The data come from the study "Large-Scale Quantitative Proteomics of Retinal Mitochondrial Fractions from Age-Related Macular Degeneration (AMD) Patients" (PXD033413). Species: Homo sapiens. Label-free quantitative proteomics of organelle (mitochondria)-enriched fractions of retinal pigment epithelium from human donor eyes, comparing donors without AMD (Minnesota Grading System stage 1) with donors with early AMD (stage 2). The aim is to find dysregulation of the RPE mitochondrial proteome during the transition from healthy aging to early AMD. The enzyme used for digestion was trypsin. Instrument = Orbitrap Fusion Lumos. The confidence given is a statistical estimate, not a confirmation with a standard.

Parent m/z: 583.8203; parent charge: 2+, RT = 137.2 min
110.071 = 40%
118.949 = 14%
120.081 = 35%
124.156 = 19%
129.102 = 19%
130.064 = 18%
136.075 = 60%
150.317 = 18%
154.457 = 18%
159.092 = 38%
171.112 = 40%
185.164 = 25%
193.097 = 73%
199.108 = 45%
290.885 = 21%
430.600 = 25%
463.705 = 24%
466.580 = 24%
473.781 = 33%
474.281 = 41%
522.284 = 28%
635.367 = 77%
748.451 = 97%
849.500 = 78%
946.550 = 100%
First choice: GYPTLLWFR[+14.0157] - 85%; another sequence or form - 15%
Modified residues: methylation on R9
Monoisotopic mass: 1165.6284 Da
Error: -2.0 ppm
Explained intensity: 70%
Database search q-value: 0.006
Taxon: Homo sapiens
Precursor neutral mass: 1165.626 Da
Stretches of unproven order: G1-Y2, W7-R9
Marked peaks: 946.55 = y7, 748.45 = y5, 849.50 = y6, 635.37 = y4, 193.10 = a2, 136.08 = imm Y, 199.11 = int. PT, 171.11 = int. PT-CO, 159.09 = imm W, 120.08 = imm F, 473.78 = y7²⁺, 522.28 = y3